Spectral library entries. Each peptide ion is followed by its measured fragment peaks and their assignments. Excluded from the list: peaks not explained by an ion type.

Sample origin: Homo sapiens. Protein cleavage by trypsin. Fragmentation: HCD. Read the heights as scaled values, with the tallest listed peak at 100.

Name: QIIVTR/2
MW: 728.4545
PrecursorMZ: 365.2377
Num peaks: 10
175.12 19 y1
214.16 11 a2
224.14 11 b2-H2O
242.15 4 b2
259.14 7 y2-NH3
276.17 27 y2
337.22 5 b3-H2O
356.23 51 p-H2O^2
375.24 57 y3
488.32 100 y4
Certainty: probable
Competing matches: QLIVTR - unlikely

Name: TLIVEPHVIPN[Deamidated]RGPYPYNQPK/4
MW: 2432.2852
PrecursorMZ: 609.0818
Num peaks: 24
185.16 15 internal IV-CO
187.14 100 a2
197.13 6 b2-H2O
213.16 15 internal IV
215.14 34 b2
235.12 35 internal PH
244.17 16 y2
334.19 5 internal PHV
436.25 5 b8-H2O^2
594.31 27 y15^3
626.66 98 y16^3
669.67 6 y17^3
702.70 17 y18^3
716.35 36 y12^2
740.39 66 y19^3
746.38 9 y6
772.90 32 y13^2
822.43 36 y14^2
890.96 11 y15^2
939.49 42 y16^2
995.50 6 y17-NH3^2
1004.01 9 y17^2
1053.54 6 y18^2
1431.70 7 y12
Certainty: probable

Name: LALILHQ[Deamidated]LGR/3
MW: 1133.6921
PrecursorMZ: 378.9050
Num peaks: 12
185.13 35 b2
298.21 16 b3
306.17 77 y5^2
345.23 21 y3
362.71 62 y6^2
419.25 26 y7^2
474.27 59 y4
475.79 22 y8^2
511.31 19 y9^2
611.33 100 y5
724.41 89 y6
837.49 22 y7
Certainty: confident